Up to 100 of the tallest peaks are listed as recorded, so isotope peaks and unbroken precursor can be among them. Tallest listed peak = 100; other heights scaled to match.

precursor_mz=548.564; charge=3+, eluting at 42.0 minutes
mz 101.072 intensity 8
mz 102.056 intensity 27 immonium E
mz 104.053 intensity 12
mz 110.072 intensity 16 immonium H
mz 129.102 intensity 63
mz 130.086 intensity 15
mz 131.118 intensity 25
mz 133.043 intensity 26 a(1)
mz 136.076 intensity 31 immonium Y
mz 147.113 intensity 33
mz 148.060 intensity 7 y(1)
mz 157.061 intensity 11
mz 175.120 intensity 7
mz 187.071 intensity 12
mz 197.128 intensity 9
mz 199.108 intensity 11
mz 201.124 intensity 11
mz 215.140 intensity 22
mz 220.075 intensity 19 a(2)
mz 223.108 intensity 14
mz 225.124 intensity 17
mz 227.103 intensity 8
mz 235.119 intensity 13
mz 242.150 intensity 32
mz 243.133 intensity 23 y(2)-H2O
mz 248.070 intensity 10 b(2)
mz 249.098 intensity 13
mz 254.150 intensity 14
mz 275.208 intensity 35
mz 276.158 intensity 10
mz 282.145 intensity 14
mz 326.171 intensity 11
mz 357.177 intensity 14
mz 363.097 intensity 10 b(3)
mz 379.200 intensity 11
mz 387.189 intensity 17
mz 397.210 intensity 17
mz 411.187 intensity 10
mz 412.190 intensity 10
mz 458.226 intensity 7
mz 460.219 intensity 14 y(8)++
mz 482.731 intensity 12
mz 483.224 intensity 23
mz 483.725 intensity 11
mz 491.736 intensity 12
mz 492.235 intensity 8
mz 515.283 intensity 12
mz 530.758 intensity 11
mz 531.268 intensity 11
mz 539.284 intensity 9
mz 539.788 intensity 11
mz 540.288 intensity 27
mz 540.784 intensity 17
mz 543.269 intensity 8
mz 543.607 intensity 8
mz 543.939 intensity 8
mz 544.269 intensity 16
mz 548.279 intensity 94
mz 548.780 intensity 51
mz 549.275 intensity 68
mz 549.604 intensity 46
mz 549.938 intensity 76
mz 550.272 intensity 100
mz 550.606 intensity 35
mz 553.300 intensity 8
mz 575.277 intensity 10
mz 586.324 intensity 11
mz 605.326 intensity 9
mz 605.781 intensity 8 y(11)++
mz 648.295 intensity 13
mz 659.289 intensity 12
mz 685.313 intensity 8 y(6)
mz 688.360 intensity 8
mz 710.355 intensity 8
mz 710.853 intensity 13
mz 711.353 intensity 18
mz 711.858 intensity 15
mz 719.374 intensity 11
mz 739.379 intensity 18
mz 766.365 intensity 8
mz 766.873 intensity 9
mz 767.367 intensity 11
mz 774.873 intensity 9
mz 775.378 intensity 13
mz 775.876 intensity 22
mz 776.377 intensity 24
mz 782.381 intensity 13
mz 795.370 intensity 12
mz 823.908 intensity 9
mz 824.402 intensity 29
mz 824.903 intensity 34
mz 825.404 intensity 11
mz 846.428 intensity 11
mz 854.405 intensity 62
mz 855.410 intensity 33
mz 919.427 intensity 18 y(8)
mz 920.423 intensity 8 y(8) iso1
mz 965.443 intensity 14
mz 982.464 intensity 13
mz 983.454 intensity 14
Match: C(+57.02)SDAAGYPHATHDLE, highly likely
Modifications: carbamidomethylation on C1
Matched intensity: 12%
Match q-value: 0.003
Protein match: Poly(rC)-binding protein 1 (Pcbp1, P60335)
Protein positions: 201-215
Observed mass: 1642.670 Da
Order not fixed by the main ion series: C1-S2, A5-Y7, P8-H9, A10-L14

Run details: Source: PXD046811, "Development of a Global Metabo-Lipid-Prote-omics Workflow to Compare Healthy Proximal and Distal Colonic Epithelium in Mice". Species sampled: Mus musculus. Sample details: genotype: wild type; health: healthy. The proteins were cleaved with trypsin. Which instrument and fragmentation? Q Exactive HF-X and HCD.